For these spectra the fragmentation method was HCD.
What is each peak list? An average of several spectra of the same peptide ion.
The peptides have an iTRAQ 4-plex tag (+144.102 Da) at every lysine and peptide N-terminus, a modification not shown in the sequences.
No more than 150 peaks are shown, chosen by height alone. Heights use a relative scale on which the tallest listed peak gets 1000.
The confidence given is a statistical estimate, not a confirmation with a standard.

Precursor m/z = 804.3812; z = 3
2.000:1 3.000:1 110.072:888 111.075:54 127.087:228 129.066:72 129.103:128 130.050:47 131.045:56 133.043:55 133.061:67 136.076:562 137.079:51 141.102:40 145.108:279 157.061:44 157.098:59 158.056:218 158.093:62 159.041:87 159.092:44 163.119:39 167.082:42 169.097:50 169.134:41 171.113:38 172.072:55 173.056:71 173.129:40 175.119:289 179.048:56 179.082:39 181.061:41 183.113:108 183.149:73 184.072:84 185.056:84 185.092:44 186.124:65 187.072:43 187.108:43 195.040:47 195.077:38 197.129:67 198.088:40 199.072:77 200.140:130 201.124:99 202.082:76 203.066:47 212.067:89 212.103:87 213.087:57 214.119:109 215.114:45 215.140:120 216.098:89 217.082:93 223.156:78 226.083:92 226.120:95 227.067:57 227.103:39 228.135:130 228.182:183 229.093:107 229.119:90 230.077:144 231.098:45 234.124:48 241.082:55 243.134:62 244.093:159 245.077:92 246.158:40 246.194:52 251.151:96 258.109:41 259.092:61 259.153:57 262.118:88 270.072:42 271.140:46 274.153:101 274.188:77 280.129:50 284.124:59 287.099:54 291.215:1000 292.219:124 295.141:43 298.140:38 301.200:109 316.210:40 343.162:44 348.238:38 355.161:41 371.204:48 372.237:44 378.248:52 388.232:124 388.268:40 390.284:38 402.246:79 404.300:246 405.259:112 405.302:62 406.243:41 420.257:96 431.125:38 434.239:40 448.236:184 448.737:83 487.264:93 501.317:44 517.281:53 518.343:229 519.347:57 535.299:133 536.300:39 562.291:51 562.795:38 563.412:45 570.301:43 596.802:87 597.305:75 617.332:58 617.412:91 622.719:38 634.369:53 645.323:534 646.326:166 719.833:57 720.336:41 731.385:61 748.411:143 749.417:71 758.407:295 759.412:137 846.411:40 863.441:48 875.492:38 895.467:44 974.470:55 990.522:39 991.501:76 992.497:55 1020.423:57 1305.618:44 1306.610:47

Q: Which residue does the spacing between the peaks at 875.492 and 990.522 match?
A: The difference is 115.030, which corresponds to aspartate (D), residue mass 115.027.

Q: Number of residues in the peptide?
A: Peptide length = 17 residues.

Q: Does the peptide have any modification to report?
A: Yes (phosphorylation on S9).

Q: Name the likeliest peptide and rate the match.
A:
  ELEEIHIDS[+79.9663]MDEEVNIK, high, 99%

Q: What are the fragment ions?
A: 110.072 (imm H) | 111.075 (imm H 13C) | 145.108 (whole tag) | 246.158 (a1+) | 274.153 (b1+) | 274.188 (y1-NH3+) | 291.215 (y1+) | 292.219 (y1+ 13C) | 343.162 (internal EVN) | 404.300 (y2+) | 405.302 (y2+ 13C) | 448.236 (b6++) | 448.737 (b6++ 13C) | 501.317 (y3-NH3+) | 518.343 (y3+) | 519.347 (y3+ 13C) | 562.291 (b8++) | 562.795 (b8++ 13C) | 596.802 (b9-H3PO4++) | 597.305 (b9-H3PO4++ 13C) | 617.332 (a4+) | 617.412 (y4+) | 645.323 (b4+) | 646.326 (b4+ 13C) | 719.833 (b11-H3PO4++) | 720.336 (b11-H3PO4++ 13C) | 758.407 (b5+) | 759.412 (b5+ 13C) | 875.492 (y6+) | 895.467 (b6+) | 990.522 (y7+) | 1305.618 (y10-H3PO4+) | 1306.610 (y10-H3PO4+ 13C)

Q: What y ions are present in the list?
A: y1, y2, y3, y4, y6 and y7.